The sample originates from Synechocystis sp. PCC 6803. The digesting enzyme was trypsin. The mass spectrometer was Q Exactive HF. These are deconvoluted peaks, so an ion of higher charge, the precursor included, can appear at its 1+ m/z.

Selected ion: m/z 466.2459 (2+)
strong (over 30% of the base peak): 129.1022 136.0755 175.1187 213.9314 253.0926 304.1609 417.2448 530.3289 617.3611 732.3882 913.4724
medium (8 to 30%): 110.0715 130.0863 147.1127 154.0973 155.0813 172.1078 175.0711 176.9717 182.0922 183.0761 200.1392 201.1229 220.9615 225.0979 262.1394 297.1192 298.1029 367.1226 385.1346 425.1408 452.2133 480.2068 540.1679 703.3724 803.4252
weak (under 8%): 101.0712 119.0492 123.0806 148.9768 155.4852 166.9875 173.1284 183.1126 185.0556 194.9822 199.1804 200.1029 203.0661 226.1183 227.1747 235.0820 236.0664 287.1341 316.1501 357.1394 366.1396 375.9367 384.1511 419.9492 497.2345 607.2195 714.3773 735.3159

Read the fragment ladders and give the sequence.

The precursor's neutral mass is 930.477 Da, given m/z 466.2459 and charge 2+.

The y series is read from the C-terminus and starts from water plus a proton (19.018):
y1 175.1187: +156.1009 = R
y2 304.1609: +129.0422 = E
y3 417.2448: +113.0839 = L/I
y4 530.3289: +113.0841 = L/I
y5 617.3611: +87.0322 = S
y6 732.3882: +115.0271 = D
y7 803.4252: +71.0370 = A
From: last y ion; to: whole peptide (MH+); difference: 128.06 = Q

QADSLIER matches; calculated mass 930.477 Da. The masses do not tell L from I, so that choice is not read from the ladders.

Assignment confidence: almost certain, 99%
Assignments: 175.12 y1; 304.16 y2; 417.24 y3; 530.33 y4; 617.36 y5; 732.39 y6; 803.43 y7; 200.10 b2; 714.38 y6-H2O; 182.09 b2-H2O; 183.08 b2-NH3; 297.12 b3-H2O; 298.10 b3-NH3; 384.15 b4-H2O; 385.13 b4-NH3; 497.23 b5-H2O; 101.07 a1; 172.11 a2; 287.13 a3; 173.13 int SL-CO; 175.07 int DS-CO; 183.11 int SL-H2O; 185.06 int DS-H2O; 199.18 int LI-CO; 201.12 int SL; 203.07 int DS; 227.17 int LI; 316.15 int DSL